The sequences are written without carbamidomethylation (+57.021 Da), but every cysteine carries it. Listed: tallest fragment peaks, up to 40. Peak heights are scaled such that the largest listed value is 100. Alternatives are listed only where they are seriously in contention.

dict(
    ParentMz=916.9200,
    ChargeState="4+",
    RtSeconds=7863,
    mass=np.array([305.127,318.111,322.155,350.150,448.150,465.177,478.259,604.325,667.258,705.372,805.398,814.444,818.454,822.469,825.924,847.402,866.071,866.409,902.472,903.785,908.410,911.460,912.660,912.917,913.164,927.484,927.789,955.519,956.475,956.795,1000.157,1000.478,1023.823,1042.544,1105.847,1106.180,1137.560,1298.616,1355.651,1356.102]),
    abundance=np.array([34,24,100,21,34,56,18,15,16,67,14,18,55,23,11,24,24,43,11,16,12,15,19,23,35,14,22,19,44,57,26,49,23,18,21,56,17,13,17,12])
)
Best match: WYDMAMSALGHECGGLRPESTMAASHLTNALMR (prob. 90%)
Error: -0.1 ppm; Bond coverage: 12 of 32; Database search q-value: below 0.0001; Source protein: Pentacotripeptide-repeat region of PRORP domain-containing protein (LtaPh_2904451, A0A640KL19); Species: Leishmania tarentolae; Measured neutral mass: 3663.651 Da; Stretches of unproven order: W1-Y2, S7-A8, G10-A24, N29-R33
Matched peaks: internal-DMA = 318.111; a2 = 322.155; b2 = 350.150; b3 = 465.177; y8++ = 478.259; y5 = 604.325; b5 = 667.258; y6 = 705.372; y7 = 818.454; y24+++ = 866.071; y24+++ iso1 = 866.409; y25+++ = 903.785; p-NH3++++ = 912.660; p-NH3++++ iso1 = 912.917; p-NH3++++ iso2 = 913.164; y8 = 955.519; y27+++ = 956.475; y28+++ = 1000.157; y29+++ = 1023.823; y9 = 1042.544; y31+++ = 1105.847; y31+++ iso1 = 1106.180; y24++ = 1298.616

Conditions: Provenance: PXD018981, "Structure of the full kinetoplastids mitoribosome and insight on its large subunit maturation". Species listed for the study: Leishmania tarentolae and Trypanosoma cruzi cruzi. The digesting enzyme was trypsin. Spectra from Q Exactive, fragmentation method HCD.